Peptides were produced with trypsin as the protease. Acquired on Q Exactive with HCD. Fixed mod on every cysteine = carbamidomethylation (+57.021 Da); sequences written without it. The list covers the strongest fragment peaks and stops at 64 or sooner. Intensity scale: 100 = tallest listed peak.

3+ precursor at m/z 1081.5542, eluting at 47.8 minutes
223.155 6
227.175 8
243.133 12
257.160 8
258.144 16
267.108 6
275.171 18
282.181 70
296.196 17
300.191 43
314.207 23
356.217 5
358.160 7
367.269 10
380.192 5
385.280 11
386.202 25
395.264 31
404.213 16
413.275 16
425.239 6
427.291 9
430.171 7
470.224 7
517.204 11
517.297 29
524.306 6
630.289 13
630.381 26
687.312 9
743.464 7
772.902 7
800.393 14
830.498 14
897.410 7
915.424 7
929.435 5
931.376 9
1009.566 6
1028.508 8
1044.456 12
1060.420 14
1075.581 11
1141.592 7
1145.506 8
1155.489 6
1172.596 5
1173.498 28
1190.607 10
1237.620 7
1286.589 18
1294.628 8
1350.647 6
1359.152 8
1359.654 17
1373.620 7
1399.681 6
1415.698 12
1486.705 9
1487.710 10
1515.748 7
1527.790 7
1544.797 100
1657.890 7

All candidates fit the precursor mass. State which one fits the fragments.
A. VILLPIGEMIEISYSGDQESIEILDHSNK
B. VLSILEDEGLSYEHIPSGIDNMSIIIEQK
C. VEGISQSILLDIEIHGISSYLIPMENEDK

Answer: B
A count of matched b and y ions gives 1 for A, 18 for B and 0 for C.

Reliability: very strong
Peak assignments:
227.175: int IL
243.133: int LE
257.160: y2-H2O
258.144: y2-NH3
267.108: int EH
275.171: y2
282.181: b3-H2O
296.196: int LSI-H2O
300.191: b3
314.207: int LSI
356.217: int ILE
358.160: int LED
380.192: int EHI
385.280: a4
386.202: y3-H2O
395.264: b4-H2O
404.213: y3
413.275: b4
427.291: int LSIL
430.171: int YEH
470.224: int PSGID
517.204: int SYEH
517.297: y4
630.381: y5
743.464: y6
772.902: y14(2+)
830.498: y7
1075.581: y9
1172.596: y21(2+)
1190.607: y10
1294.628: y23(2+)
1350.647: y24-NH3(2+)
1359.152: y24(2+)
1359.654: y24(2+)+i
1415.698: y25(2+)
1515.748: y27(2+)
1544.797: y14
1657.890: y15